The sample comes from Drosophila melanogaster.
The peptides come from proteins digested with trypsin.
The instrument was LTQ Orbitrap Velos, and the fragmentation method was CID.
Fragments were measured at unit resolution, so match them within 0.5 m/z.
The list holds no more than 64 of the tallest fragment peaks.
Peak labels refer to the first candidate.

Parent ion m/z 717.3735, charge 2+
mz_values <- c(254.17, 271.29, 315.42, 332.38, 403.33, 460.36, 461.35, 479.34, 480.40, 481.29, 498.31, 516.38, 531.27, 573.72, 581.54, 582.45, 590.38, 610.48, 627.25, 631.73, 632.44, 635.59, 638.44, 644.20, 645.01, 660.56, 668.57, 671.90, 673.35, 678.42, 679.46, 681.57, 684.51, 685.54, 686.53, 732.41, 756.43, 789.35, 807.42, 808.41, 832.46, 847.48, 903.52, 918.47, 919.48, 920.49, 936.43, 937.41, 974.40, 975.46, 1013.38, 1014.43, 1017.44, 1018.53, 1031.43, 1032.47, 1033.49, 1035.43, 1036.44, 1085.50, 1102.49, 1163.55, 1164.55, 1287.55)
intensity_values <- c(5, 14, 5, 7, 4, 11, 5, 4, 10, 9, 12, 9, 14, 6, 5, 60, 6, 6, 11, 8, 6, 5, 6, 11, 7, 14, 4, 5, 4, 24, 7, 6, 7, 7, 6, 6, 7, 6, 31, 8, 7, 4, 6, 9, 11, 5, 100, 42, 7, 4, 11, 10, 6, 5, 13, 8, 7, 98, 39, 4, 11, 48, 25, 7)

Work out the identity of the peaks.
254.17 is b3-NH3+ | 271.29 is b3+ | 403.33 is y4+ | 460.36 is y5+ | 480.40 is b5-H2O+ | 498.31 is b5+ | 516.38 is b10++ | 531.27 is y6+ | 582.45 is y11++ | 610.48 is b6-NH3+ | 627.25 is b6+ | 660.56 is y13++ | 678.42 is y7+ | 679.46 is y7+ M+1 | 756.43 is b7+ | 789.35 is y8-H2O+ | 807.42 is y8+ | 808.41 is y8+ M+1 | 903.52 is b8+ | 918.47 is y9-H2O+ | 919.48 is y9-NH3+ | 920.49 is y9-NH3+ M+1 | 936.43 is y9+ | 937.41 is y9+ M+1 | 974.40 is b9+ | 975.46 is b9+ M+1 | 1013.38 is b10-H2O+ | 1017.44 is y10-H2O+ | 1031.43 is b10+ | 1032.47 is b10+ M+1 | 1035.43 is y10+ | 1036.44 is y10+ M+1 | 1085.50 is b11-NH3+ | 1102.49 is b11+ | 1163.55 is y11+ | 1164.55 is y11+ M+1 | 1287.55 is b13+

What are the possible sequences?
{"NGVKVEEFAGANAK": "secure"}

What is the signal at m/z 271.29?
Ion b3+ is the peak at m/z 271.29: the first 3 residues (NGV), charge 1+.

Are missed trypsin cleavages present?
missed=1; after K4.

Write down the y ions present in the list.
y4, y5, y6, y7, y8, y9, y10, y11 and y13.

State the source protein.
Thioredoxin-2 (Trx2, Q9V429), residues 83 to 96.